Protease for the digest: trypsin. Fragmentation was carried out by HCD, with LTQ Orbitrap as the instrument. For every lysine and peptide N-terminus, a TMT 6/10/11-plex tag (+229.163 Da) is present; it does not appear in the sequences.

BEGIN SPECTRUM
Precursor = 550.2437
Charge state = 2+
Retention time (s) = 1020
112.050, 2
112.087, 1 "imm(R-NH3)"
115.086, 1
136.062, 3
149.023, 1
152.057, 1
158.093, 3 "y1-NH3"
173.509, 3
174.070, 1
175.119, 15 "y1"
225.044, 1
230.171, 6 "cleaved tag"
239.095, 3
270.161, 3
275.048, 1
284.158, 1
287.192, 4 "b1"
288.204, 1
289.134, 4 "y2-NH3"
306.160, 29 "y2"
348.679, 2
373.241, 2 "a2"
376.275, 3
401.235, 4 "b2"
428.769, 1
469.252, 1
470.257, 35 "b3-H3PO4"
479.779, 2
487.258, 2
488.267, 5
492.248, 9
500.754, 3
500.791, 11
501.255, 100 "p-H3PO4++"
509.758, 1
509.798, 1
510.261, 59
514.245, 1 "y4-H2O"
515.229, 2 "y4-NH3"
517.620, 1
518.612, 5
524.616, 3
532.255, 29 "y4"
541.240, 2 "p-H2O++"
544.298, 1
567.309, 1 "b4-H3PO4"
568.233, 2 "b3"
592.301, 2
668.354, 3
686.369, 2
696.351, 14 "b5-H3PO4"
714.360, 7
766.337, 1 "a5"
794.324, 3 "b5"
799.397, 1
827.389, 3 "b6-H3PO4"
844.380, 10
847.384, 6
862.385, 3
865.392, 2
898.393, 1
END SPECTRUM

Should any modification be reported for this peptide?
Yes, this peptide has phosphorylation on S3.

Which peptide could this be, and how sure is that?
GNS[Phospho]PEMR - almost certain, 99%